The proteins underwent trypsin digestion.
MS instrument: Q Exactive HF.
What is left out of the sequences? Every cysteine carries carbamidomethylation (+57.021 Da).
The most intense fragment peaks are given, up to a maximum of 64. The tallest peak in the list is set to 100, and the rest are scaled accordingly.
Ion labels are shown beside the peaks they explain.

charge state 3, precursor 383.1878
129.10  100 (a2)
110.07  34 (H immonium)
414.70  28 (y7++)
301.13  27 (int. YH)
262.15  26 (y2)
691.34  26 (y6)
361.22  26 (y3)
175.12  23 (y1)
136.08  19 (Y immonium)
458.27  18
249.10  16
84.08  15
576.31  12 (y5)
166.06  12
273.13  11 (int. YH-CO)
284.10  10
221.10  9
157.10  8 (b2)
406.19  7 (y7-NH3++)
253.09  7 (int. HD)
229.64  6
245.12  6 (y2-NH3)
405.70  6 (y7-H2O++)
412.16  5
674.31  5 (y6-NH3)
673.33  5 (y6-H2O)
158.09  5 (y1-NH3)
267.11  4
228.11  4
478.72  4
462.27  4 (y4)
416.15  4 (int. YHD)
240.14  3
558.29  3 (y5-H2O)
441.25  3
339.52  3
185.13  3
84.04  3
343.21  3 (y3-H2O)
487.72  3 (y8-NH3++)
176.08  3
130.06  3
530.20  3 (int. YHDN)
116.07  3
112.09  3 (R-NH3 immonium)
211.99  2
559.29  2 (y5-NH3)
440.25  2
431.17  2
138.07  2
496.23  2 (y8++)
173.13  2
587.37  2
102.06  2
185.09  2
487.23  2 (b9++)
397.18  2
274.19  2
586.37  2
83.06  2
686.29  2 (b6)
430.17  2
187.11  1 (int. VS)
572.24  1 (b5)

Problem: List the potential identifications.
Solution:
1. GVYHDNTVSR | 99%

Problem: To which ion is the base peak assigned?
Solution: The peak at m/z 129.10 is assigned to a2, which represents the first 2 residues (GV), charge 1+, minus CO.

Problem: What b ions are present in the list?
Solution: b2, b5, b6 and b9.